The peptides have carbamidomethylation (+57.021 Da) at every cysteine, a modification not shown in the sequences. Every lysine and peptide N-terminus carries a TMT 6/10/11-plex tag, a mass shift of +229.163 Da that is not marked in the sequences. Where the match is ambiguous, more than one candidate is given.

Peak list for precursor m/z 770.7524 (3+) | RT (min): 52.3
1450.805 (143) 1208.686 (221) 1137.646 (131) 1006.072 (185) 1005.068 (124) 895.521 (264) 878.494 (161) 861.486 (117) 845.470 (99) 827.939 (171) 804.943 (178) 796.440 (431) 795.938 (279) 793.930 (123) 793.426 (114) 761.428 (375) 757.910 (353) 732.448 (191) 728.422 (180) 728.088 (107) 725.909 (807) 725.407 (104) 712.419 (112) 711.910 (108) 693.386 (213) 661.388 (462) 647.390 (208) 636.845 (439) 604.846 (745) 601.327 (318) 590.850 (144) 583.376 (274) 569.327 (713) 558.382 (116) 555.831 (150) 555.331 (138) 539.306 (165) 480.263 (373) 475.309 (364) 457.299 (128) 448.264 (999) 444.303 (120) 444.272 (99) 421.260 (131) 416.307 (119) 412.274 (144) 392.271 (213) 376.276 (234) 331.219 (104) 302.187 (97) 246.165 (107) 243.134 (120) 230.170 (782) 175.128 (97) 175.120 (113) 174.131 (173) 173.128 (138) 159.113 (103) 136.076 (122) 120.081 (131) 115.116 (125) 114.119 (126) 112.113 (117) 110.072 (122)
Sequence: TIRPM[Oxidation]DIEAIEASVM[Dioxidation]K
Confidence in the match: very likely, 85%
Lower-ranked matches: TIRP[Oxidation]MDIEAIEASVM[Dioxidation]K (long shot, 5%)
The doubt is over which residue is modified.
Chemical formula: C93[13C]8H174N22[15N]2O32S2
Calculated monoisotopic mass: 2309.2376 Da
Precursor mass error: -1.0 ppm
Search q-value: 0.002
Protein match: Pyruvate dehydrogenase E1 component subunit beta, mitochondrial (Pdhb, Q9D051)
Taxon: Mus musculus
Order taken from the database: R3-D6, I7-E8, S13-V14
Identified fragments for the first candidate: cleaved tag at 230.170, b9^2 at 636.845, y5 at 796.440, b6^2 at 480.263, b11^2 at 757.910, b8^2 at 601.327, b3-17 at 583.376, b6-64 at 895.521, y1 at 376.276, b9-64 at 1208.686, b10^2 at 693.386, b13-18^2 at 827.939, y2 at 539.306, b11-64 at 1450.805, b8-64 at 1137.646, b12^2 13C at 793.930, b2 at 444.303, a2 at 416.307, b12^2 at 793.426, b1 at 331.219, y4 at 725.407

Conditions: The sample derives from Mus musculus. Protease used: trypsin. Tandem mass spectra were obtained on Q Exactive by means of HCD fragmentation.